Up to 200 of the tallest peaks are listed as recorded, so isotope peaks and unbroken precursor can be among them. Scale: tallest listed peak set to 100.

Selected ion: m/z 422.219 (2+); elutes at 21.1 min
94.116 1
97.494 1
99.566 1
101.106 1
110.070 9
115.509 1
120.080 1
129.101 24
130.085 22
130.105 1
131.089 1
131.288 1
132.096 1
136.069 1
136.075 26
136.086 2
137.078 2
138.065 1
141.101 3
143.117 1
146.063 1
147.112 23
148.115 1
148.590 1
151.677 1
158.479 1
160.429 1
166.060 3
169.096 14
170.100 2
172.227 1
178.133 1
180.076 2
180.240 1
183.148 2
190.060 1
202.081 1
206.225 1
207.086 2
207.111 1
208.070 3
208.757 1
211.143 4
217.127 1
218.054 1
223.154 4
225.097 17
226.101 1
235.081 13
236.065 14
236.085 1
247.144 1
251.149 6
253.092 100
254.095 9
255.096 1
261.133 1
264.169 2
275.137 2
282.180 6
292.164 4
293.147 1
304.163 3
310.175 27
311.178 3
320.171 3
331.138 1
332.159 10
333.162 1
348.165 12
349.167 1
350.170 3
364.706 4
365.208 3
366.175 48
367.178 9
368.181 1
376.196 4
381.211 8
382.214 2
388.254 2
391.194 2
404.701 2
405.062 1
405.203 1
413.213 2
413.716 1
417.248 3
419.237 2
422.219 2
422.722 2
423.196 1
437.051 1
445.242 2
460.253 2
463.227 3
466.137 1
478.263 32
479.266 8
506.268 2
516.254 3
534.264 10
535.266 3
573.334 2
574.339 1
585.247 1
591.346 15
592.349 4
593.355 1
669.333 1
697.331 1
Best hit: DHLPAYK, probability 0.99
PTMs: none
Cleavages seen: 6 of 6
Protein: Peptidase family S41-like protein (Fjoh_2226, A5FHR8)
Location: 296-302
Order not shown by the fragments: none
Interpreted peaks: 253.092 b2+, 366.175 b3+, 478.263 y4+, 310.175 y2+, 136.075 imm(Y), 129.101 y1-H2O+, 147.112 y1+, 130.085 y1-NH3+, 225.097 a2+, 591.346 y5+, 169.096 internal PA, 235.081 b2-H2O+, 348.165 b3-H2O+, 332.159 internal PAY, 534.264 b5+, 254.095 b2+ 13C, 367.178 b3+ 13C, 110.070 imm(H), 381.211 y3+, 479.266 y4+ 13C, 251.149 internal HL, 282.180 internal LPA, 223.154 internal HL-CO, 364.706 y6++, 292.164 y2-H2O+, 592.349 y5+ 13C, 211.143 internal LP, 516.254 b5-H2O+, 365.208 y6++ 13C, 311.178 y2+ 13C, 463.227 b4+, 535.266 b5+ 13C, 141.101 internal PA-CO, 422.722 precursor++ 13C, 445.242 internal LPAY, 422.219 precursor++, 460.253 y4-H2O+, 506.268 a5+, 183.148 internal LP-CO, 137.078 imm(Y) 13C, 413.213 precursor-H2O++, 419.237 internal HLPA, 382.214 y3+ 13C, 170.100 internal PA 13C, 349.167 b3-H2O+ 13C, 333.162 internal PAY 13C, 101.106 imm(K), 413.716 precursor-H2O++ 13C, 148.115 y1+ 13C, 255.096 b2+ 13C2, 130.105 y1-H2O+ 13C, 131.089 y1-NH3+ 13C, 236.085 b2-H2O+ 13C, 293.147 y2-NH3+, 697.331 b6+, 593.355 y5+ 13C2, 669.333 a6+, 368.181 b3+ 13C2, 226.101 a2+ 13C

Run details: The origin of the sample is Flavobacterium johnsoniae UW101. Conditions of this sample: strain: UW101; material: soluble fraction; extract: SDS-PAGE gel bands, trypsin digest. Proteins were subjected to digestion with trypsin. Spectra were acquired on Orbitrap Fusion Lumos.